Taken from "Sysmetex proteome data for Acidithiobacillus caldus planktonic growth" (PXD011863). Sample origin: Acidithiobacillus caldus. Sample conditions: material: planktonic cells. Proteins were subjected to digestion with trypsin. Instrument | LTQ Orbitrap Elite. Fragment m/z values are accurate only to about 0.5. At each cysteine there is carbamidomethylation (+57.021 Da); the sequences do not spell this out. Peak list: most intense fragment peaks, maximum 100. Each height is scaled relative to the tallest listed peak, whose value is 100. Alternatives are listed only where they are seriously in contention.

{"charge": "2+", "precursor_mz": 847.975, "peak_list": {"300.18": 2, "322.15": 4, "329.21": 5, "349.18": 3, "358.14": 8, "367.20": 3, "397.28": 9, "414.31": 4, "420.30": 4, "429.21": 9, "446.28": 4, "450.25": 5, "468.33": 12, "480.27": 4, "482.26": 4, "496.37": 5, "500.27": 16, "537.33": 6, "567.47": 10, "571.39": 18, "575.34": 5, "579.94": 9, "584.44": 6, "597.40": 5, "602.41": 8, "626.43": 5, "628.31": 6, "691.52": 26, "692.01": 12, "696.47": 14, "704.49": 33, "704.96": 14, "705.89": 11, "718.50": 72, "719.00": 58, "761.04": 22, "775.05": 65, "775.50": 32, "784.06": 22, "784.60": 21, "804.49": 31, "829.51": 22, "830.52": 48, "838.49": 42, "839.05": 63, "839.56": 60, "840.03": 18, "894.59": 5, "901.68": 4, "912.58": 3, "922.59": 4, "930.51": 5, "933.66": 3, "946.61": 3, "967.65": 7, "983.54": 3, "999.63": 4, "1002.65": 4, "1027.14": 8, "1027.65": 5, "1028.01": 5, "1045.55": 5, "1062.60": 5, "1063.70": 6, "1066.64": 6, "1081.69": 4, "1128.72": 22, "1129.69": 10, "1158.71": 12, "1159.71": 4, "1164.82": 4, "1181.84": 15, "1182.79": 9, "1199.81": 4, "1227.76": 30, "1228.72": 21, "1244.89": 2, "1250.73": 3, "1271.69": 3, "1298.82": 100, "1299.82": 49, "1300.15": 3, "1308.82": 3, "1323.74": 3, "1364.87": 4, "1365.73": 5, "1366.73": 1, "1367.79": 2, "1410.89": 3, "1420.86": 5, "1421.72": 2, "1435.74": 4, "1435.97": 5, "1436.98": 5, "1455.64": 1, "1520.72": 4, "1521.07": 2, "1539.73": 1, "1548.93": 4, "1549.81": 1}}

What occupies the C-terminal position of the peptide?
Lysine, symbol K.

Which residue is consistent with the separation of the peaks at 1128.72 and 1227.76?
They sit 99.04 apart, and that matches valine (V) (residue mass 99.07).

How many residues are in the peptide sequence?
The peptide is 15 residues long.

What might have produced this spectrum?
{"ALESITLDREVAHLK": "99%"}

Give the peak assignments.
397.28 y3+
468.33 y4+
567.47 y5+
696.47 y6+
967.65 y8+
1181.84 y10+
691.52 y12++
999.63 b9+
1128.72 b10+
1227.76 b11+
1298.82 b12+
1435.97 b13+
718.50 b13++
1548.93 b14+
775.05 b14++
1063.70 y9-NH3+
1164.82 y10-NH3+
1364.87 y12-NH3+
496.37 b5-H2O+
597.40 b6-H2O+
1199.81 a11+
839.05 prec-H2O++
1129.69 b10+ isotope
1182.79 y10+ isotope
1228.72 b11+ isotope
1299.82 b12+ isotope
1436.98 b13+ isotope
1549.81 b14+ isotope

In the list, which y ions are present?
y3, y4, y5, y6, y8, y10 and y12.